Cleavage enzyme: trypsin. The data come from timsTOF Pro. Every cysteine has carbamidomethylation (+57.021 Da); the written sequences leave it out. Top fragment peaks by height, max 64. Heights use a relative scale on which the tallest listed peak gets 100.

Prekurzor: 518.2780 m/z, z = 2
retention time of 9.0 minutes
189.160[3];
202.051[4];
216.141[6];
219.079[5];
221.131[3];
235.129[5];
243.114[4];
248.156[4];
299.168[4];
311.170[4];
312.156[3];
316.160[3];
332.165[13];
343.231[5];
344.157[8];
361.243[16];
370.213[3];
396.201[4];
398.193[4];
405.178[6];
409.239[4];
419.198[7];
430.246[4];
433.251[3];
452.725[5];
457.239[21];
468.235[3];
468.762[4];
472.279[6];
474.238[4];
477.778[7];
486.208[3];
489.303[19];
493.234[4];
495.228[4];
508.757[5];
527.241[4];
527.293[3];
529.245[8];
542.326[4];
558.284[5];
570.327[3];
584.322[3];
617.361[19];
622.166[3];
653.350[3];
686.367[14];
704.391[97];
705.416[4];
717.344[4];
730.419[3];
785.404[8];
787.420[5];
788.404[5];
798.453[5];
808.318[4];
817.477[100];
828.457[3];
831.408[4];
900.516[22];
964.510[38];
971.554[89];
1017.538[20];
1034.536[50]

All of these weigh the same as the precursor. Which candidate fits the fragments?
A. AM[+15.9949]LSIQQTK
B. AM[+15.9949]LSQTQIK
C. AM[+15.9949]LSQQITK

C fits best.

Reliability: 0.99
Marked peaks: y2 +TK at 248.156, y3 +I at 361.243, y4 +Q at 489.303, y5 +Q at 617.361, y6 +S at 704.391, y7 +L at 817.477, y7^2 at 409.239, y8 +M[+15.9949] at 964.510, b2 +AM[+15.9949] at 219.079, b3 +L at 332.165, b4 +S at 419.198, b7 +QQI at 788.404, y3-H2O at 343.231, y4-NH3 at 472.279, y8-CH4SO at 900.516, b5-H2O at 529.245, int. SQQ at 344.157, int. LSQQ at 457.239